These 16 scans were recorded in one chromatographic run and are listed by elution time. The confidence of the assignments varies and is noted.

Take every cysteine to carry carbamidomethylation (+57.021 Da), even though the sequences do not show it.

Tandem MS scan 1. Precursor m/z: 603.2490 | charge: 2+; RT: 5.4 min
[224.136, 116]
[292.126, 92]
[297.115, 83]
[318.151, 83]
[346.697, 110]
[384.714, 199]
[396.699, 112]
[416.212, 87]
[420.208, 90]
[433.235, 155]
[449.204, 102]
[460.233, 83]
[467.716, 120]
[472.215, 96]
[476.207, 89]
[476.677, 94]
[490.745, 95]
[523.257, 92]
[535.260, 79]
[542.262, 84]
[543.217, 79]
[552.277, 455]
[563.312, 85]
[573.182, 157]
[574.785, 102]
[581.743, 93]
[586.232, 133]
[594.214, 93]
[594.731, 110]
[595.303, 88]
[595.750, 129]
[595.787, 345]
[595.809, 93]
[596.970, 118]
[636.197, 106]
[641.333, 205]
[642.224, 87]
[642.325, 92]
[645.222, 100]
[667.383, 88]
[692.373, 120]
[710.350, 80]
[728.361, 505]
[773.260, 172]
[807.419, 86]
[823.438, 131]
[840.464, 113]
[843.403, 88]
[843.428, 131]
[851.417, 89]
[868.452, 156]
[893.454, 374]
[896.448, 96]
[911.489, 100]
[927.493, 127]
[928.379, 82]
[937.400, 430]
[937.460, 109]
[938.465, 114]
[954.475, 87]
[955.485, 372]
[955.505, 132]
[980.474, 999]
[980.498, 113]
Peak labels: y4 433.235 | y9 937.400 | b5 573.182 | b7 773.260 | y4-NH3 416.212 | precursor-NH3++ 594.731
Sequence: HMGSCAENTAK, tentative, 45%
Measured neutral mass: 1204.483 Da

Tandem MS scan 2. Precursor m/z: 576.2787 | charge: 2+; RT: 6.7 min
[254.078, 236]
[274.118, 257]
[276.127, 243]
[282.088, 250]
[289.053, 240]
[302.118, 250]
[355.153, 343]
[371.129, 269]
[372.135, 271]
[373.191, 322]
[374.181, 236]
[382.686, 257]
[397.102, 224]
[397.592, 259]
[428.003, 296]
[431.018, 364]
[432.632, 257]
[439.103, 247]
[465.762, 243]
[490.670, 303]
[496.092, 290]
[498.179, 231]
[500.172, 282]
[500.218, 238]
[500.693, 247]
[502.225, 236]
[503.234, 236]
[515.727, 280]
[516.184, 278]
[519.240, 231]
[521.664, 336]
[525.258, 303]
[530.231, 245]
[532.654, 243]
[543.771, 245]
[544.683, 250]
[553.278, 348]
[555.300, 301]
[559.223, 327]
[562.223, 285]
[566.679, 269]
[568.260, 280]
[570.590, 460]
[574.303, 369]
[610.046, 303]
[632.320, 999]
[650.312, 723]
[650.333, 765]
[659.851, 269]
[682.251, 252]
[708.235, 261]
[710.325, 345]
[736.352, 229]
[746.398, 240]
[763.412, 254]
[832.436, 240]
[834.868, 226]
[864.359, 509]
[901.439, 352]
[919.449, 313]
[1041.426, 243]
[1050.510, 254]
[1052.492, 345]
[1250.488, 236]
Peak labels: y5 553.278 | y6 650.333 | y7 763.412 | y8 832.436 | y9 919.449 | b5 502.225 | b7 736.352 | y6-H2O 632.320 | y7-NH3 746.398 | y9-H2O 901.439 | b3-H2O 302.118 | b4-H2O 371.129
Sequence: MTSS(-h2o)LPHSPGR, good, 85%
Modified residues: dehydration on S4 | Molecular formula: C48H78N16O15S | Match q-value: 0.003 | Measured neutral mass: 1150.543 Da

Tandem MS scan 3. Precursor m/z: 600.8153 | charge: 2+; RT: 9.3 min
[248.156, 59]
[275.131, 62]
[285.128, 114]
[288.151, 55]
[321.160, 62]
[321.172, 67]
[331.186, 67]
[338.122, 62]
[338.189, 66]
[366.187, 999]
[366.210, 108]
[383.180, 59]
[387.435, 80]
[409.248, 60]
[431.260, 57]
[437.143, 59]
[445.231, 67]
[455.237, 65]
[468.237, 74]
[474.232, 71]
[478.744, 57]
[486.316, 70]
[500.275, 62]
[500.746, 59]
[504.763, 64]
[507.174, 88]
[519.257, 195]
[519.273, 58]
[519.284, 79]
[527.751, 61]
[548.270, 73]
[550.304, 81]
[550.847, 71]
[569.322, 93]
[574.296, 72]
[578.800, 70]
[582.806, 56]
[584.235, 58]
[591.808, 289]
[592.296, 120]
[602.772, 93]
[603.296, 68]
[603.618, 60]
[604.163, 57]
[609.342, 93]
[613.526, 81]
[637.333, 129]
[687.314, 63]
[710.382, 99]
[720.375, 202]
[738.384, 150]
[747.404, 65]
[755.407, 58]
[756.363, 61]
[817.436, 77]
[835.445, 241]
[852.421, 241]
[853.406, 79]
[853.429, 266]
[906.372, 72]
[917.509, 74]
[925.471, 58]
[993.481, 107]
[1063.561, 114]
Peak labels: y2 248.156 | y8 817.436 | y10 1063.561 | b4 455.237 | b3-H2O 366.187 | b5-H2O 550.304 | b6-H2O 637.333 | b7-H2O 738.384 | b8-H2O 852.421 | b8-NH3 853.429 | b9-H2O++ 468.237 | b10-NH3++ 519.257 | precursor-H2O++ 591.808
Sequence: HFVALSTNT(-h2o)TK, speculative, 30%; or HFVALS(-h2o)TNTTK, speculative, 30%; or HFVALST(-h2o)NTTK, speculative, 20%; or HFVALSTNTT(-h2o)K, speculative, 5%
The peaks do not settle the modification site.
Measured neutral mass: 1199.616 Da

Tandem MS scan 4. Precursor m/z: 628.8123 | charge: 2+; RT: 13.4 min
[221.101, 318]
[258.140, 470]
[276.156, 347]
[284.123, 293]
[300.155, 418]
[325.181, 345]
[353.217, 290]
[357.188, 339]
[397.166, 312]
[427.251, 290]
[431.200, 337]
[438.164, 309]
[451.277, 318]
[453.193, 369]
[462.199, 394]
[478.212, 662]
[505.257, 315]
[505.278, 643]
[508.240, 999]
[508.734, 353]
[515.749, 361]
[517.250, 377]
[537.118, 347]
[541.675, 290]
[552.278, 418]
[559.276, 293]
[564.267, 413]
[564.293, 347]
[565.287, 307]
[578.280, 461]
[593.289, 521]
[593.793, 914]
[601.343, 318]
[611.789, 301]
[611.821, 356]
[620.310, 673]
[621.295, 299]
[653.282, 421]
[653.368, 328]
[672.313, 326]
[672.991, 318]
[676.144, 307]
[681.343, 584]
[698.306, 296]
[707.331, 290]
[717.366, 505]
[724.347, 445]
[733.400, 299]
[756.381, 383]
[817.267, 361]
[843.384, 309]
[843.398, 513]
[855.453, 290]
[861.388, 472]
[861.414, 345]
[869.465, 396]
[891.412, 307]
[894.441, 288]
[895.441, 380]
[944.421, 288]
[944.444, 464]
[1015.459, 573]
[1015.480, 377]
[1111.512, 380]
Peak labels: nothing assigned
Sequence: none found
Measured neutral mass: 1255.610 Da

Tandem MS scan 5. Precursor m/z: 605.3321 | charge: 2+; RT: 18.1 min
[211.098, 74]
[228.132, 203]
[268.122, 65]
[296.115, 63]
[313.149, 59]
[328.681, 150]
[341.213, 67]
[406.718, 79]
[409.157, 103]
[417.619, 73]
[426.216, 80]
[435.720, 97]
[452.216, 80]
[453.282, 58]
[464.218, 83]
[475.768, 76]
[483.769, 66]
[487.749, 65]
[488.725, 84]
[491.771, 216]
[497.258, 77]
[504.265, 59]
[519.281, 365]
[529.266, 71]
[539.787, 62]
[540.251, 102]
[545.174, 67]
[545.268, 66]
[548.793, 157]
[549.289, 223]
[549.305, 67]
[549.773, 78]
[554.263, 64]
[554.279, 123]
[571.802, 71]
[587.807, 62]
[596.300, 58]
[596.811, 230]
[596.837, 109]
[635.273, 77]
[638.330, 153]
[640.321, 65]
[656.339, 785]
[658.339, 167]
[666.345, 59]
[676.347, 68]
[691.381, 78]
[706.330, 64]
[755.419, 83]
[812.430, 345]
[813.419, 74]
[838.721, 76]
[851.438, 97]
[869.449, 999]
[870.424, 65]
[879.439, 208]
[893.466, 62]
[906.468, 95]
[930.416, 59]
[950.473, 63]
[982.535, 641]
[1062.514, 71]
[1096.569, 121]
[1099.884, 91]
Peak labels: y5 519.281 | y6 656.339 | y6++ 328.681 | y7 755.419 | y8 812.430 | y8++ 406.718 | y9 869.449 | y10 982.535 | y10++ 491.771 | y11 1096.569 | y11++ 548.793 | b2 228.132 | b3 341.213 | b7 691.381 | b9 893.466 | y6-H2O 638.330 | y9-H2O 851.438 | y9-H2O++ 426.216 | y11-H2O++ 539.787 | precursor-NH3++ 596.811
Sequence: LNLGGVHTTAAR, firm, 99%
Modified residues: none | Molecular formula: C51H88N18O16 | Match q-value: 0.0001 | Measured neutral mass: 1208.650 Da | Cleavage: one end was not made by the enzyme

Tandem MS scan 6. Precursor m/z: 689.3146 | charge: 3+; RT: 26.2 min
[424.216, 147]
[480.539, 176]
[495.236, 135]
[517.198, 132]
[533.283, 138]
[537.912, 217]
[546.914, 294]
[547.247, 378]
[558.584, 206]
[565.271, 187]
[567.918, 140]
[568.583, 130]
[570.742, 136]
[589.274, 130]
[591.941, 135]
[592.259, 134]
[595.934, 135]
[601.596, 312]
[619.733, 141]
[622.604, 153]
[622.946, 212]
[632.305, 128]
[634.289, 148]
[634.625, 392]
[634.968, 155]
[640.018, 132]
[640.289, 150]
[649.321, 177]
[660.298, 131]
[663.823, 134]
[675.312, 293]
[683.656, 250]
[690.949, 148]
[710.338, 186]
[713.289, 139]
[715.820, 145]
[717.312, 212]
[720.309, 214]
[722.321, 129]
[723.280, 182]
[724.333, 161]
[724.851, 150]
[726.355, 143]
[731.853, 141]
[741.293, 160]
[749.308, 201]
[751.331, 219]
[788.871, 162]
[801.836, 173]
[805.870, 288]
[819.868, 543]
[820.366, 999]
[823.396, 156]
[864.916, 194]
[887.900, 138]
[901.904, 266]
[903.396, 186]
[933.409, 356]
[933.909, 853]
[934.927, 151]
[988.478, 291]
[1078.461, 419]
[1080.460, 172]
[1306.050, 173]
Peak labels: y4 565.271 | y9 988.478 | y12++ 675.312 | y13++ 724.851 | y14++ 788.871 | y16++ 933.409 | b6 717.312 | b9 1078.461 | b13++ 715.820 | b14++ 751.331 | b15++ 819.868 | int(PPSAA) 424.216 | int(CEQV) 517.198 | b15++ M+1 820.366
Sequence: SLCEQVSHHPPSAAHYVF, good, 90%
Modified residues: only the fixed ones | Molecular formula: C92H132N26O27S | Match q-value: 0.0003 | Measured neutral mass: 2064.922 Da | Cleavage: one end was not made by the enzyme

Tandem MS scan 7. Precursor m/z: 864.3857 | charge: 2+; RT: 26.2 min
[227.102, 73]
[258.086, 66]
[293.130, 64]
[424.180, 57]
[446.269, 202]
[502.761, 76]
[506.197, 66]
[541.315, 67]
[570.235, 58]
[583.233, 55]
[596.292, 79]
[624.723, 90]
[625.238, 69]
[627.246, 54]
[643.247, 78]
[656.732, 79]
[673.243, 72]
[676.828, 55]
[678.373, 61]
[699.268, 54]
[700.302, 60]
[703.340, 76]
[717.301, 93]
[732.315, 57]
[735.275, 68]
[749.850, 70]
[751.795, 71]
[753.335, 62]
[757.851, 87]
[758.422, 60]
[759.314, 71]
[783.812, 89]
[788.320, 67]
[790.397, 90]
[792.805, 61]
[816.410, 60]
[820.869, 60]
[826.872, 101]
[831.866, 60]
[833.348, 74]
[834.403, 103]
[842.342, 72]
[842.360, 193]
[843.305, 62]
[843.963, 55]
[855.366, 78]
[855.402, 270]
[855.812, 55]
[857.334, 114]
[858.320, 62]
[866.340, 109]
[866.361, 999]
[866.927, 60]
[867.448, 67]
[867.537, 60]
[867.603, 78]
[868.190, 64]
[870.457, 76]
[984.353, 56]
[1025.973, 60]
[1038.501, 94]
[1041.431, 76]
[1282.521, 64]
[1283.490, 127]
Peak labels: y4 446.269 | y8 790.397 | b11 1282.521 | precursor-H2O++ 855.402
Sequence: CRDEMFVTAGN(deam)GTIR, speculative, 30%
Measured neutral mass: 1726.757 Da

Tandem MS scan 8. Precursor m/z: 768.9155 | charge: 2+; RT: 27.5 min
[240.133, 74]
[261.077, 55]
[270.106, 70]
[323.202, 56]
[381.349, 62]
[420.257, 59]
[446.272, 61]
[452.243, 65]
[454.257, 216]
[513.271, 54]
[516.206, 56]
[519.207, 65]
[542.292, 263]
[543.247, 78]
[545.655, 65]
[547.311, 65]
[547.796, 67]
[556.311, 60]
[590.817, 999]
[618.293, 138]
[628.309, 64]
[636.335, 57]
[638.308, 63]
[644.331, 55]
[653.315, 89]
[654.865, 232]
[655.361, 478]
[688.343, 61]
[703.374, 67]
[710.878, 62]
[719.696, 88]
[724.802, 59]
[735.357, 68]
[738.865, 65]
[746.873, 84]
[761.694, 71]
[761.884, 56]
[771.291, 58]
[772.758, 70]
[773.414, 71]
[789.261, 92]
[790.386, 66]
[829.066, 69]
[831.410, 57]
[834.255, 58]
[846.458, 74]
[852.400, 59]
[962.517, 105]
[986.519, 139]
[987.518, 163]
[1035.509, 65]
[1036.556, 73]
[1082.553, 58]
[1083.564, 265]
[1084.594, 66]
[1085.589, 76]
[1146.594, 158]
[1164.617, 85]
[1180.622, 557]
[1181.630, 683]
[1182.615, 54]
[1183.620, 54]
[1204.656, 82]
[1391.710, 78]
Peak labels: y3 446.272 | y4 547.311 | y9 986.519 | y10 1083.564 | y10++ 542.292 | y11 1180.622 | y11++ 590.817 | y12++ 654.865 | b4 454.257 | b12 1204.656 | y13-NH3++ 710.878 | int(KPPP) 420.257 | int(EKPP) 452.243 | y9 M+1 987.518 | y11 M+1 1181.630
Sequence: VEKPPPGEGVTLWK, good, 90%
Modified residues: none | Molecular formula: C72H113N17O20 | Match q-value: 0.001 | Measured neutral mass: 1535.816 Da | Cleavage: one end was not made by the enzyme

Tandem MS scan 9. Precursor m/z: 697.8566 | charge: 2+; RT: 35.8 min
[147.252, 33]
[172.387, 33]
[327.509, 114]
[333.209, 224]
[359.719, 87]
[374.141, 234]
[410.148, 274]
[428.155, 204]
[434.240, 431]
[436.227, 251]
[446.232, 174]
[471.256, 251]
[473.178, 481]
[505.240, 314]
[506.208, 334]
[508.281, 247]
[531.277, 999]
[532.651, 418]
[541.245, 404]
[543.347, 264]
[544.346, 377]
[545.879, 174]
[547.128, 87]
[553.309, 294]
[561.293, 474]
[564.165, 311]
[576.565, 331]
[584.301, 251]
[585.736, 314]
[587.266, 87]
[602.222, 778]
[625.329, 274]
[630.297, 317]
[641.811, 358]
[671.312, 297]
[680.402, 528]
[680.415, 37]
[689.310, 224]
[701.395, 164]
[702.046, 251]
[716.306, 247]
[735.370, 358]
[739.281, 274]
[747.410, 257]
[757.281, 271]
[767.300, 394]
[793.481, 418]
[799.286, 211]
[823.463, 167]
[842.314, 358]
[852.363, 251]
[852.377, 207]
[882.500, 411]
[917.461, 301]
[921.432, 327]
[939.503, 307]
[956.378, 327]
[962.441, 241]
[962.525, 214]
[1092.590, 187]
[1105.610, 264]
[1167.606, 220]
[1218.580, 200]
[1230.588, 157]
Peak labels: y3 333.209 | y5 543.347 | y6 680.415 | y7 793.481 | b4 473.178 | b5 602.222 | b7 852.377 | b11-H2O 1230.588
Sequence: LDDEEIHPLSVK, tentative, 50%
Measured neutral mass: 1393.699 Da

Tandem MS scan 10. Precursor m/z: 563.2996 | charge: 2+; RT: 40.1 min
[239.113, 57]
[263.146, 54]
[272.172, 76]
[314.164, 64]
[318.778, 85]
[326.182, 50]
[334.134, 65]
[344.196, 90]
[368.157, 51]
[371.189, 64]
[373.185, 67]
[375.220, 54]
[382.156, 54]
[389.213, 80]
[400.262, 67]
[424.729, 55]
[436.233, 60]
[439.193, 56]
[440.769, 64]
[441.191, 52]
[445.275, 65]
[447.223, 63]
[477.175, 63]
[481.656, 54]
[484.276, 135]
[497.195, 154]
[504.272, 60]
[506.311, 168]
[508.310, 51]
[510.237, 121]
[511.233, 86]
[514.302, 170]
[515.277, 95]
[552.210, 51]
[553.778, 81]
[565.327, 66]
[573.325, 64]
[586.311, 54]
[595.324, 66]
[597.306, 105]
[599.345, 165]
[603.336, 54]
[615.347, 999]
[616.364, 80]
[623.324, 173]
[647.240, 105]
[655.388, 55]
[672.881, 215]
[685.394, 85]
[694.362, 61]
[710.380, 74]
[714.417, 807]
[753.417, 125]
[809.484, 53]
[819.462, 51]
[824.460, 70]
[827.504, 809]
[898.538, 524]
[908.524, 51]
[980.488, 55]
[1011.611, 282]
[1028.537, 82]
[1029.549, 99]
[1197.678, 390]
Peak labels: y3 375.220 | y6 616.364 | y7 753.417 | y8 824.460 | y10 1028.537 | b4 373.185 | b5 510.237 | b6 623.324 | b7 694.362 | y6-NH3 599.345 | y10 M+1 1029.549
Sequence: PGFAHLAGLDK, good, 90%
Modified residues: none | Molecular formula: C52H80N14O14 | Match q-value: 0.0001 | Measured neutral mass: 1124.585 Da | Cleavage: one end was not made by the enzyme

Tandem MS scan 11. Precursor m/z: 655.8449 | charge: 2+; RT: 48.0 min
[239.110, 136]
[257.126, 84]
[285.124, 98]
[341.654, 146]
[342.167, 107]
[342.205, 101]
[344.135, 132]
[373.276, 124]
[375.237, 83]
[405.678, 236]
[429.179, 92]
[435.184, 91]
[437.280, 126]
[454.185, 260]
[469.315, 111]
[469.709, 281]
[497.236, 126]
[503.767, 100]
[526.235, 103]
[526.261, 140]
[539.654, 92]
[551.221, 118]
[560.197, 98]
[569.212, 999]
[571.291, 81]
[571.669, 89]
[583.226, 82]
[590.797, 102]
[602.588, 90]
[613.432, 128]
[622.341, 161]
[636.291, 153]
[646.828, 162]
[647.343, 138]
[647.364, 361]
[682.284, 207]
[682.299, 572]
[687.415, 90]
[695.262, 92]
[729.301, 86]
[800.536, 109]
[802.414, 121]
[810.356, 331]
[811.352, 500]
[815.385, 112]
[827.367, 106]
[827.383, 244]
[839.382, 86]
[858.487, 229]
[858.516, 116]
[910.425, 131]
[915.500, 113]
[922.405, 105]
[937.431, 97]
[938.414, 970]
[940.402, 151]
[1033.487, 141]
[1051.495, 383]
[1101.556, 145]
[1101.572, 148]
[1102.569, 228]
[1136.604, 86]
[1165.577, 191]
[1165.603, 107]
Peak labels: nothing assigned
Sequence: unidentified
Measured neutral mass: 1309.675 Da

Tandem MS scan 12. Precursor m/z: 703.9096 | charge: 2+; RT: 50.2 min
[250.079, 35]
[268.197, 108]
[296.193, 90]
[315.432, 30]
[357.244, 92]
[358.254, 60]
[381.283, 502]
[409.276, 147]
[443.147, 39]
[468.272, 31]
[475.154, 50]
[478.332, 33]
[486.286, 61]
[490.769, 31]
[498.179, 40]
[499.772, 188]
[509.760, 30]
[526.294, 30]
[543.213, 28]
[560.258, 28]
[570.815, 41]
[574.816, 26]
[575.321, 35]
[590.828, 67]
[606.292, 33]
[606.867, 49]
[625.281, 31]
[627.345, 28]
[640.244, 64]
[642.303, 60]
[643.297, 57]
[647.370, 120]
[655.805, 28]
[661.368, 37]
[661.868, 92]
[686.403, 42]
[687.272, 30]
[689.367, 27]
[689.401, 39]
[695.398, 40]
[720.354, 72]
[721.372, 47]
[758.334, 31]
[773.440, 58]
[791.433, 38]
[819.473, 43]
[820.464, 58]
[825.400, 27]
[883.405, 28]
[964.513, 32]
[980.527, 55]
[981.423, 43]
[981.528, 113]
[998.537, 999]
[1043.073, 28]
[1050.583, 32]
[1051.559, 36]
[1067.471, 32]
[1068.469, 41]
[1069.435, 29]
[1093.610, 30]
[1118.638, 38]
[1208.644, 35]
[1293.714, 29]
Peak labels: y3 357.244 | y4 486.286 | y6 686.403 | y7 773.440 | y9 998.537 | y9++ 499.772 | y11++ 590.828 | y12 1293.714 | y12++ 647.370 | b3 296.193 | b4 409.276 | b10 1050.583 | y4-H2O 468.272 | y9-H2O 980.527 | y9-NH3 981.528 | y9-H2O++ 490.769 | y10-H2O 1093.610 | b8-NH3 791.433 | a3 268.197 | a4 381.283 | precursor-NH3++ 695.398 | int(PQSSLE) 642.303
Sequence: ILS(-h2o)IPQSSLEPLK, fair, 80%
Measured neutral mass: 1405.805 Da

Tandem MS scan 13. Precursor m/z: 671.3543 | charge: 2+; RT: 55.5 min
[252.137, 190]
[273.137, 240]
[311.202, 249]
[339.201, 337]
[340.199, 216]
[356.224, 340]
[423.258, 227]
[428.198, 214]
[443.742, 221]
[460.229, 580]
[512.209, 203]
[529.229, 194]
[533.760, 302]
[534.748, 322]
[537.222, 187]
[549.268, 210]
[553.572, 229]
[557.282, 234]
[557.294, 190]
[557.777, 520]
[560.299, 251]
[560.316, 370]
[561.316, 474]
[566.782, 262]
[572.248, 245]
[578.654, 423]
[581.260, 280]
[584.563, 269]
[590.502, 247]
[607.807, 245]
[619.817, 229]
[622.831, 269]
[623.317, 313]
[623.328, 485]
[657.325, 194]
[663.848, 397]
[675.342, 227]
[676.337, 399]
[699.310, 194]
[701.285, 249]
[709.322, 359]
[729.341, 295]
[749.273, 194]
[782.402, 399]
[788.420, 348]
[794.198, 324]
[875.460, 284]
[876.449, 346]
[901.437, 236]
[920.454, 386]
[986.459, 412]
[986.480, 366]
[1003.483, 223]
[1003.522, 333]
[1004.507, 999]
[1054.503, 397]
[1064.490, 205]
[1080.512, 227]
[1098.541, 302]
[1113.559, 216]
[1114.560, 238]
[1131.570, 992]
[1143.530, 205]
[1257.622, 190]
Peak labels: y3 423.258 | y4 560.316 | y5 675.342 | y6 788.420 | y7 875.460 | y8 1003.522 | y9 1131.570 | y10++ 622.831 | b3 339.201 | b7 782.402 | b8++ 460.229 | y5-H2O 657.325 | y8-NH3 986.480 | y9-H2O 1113.559 | y9-NH3 1114.560 | y9-H2O++ 557.282 | y9-NH3++ 557.777 | b8-H2O 901.437 | a3 311.202
Sequence: PLQQSLDHYLK, firm, 99%
Modified residues: none | Molecular formula: C61H96N16O18 | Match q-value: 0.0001 | Measured neutral mass: 1340.694 Da | Cleavage: one end was not made by the enzyme

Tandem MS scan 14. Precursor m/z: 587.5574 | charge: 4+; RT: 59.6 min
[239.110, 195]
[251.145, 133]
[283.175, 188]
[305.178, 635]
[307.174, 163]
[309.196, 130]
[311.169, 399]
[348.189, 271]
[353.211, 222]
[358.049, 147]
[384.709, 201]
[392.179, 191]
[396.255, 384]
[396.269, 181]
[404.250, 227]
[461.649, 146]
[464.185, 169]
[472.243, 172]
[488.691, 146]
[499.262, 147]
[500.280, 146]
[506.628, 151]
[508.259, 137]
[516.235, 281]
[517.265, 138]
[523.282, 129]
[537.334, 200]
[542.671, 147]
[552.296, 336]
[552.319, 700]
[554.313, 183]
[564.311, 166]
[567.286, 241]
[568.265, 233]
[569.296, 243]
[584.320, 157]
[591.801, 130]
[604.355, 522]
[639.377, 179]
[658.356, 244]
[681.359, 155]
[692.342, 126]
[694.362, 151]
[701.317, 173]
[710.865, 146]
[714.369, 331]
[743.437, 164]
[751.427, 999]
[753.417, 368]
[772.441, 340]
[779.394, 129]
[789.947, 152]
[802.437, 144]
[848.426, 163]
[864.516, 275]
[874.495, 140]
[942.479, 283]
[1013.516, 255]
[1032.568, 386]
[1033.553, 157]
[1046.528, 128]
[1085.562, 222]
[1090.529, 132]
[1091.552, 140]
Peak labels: y6 714.369 | y8 942.479 | y9 1013.516 | y14++ 710.865 | y15++ 779.394 | b14-H2O++ 694.362
Sequence: LTLYDIAHT(-h2o)PGVAADLSHIETK, speculative, 30%
Measured neutral mass: 2346.200 Da

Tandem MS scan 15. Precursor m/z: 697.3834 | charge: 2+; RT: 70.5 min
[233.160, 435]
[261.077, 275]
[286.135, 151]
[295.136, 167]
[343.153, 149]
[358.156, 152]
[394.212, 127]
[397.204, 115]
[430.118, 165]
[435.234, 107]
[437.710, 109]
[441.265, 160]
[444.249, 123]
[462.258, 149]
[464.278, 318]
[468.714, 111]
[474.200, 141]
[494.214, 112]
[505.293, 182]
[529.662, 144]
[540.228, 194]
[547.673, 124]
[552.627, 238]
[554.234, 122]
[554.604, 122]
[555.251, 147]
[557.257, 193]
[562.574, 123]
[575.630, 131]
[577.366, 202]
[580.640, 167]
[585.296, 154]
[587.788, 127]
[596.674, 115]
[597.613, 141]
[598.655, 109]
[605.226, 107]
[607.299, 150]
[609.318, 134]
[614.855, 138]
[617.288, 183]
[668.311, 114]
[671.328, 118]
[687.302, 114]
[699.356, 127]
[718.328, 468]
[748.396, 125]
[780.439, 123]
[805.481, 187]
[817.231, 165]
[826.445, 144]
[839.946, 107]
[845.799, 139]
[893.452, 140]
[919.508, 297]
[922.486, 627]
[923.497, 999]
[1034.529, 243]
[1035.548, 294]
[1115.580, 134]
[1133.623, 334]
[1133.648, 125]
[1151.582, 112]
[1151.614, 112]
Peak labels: y4 464.278 | y5 577.366 | y7 805.481 | y8 919.508 | y9 1034.529 | y10 1133.623 | y10-H2O 1115.580 | y11-H2O++ 614.855 | b6-NH3 687.302 | a2 233.160
Sequence: FIVDNDILFLGK, good, 85%
Modified residues: none | Molecular formula: C67H104N14O18 | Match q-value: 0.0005 | Measured neutral mass: 1392.752 Da | Cleavage: one end was not made by the enzyme

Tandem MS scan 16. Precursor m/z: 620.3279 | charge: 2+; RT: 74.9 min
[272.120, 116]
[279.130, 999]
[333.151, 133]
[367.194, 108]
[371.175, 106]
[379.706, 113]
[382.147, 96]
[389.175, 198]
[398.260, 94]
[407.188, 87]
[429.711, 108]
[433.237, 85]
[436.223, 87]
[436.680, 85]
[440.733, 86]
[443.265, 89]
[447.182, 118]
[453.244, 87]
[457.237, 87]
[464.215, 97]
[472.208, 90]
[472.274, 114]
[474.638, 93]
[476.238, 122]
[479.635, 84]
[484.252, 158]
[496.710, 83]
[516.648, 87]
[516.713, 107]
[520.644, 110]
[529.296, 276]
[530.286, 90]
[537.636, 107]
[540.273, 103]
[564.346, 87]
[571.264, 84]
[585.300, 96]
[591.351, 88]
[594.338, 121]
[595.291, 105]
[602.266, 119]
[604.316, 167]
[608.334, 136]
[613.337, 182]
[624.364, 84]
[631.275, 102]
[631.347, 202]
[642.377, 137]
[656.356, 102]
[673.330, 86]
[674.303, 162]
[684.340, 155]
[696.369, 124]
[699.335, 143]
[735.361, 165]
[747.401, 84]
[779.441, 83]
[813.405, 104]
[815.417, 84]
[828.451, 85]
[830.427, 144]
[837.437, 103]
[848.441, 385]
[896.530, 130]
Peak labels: y2 279.130 | b4 407.188 | b7 735.361 | b8 848.441 | b4-H2O 389.175 | b8-H2O 830.427
Sequence: AFTSTLNLLPY, tentative, 60%
Measured neutral mass: 1238.641 Da

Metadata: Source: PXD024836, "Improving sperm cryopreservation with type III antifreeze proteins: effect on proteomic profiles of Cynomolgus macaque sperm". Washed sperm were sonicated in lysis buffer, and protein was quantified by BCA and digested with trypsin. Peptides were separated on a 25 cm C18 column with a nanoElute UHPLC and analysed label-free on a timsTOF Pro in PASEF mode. Conditions of this sample: organism: Macaca fascicularis; material: sperm. Cleavage enzyme: trypsin. Which instrument? timsTOF Pro.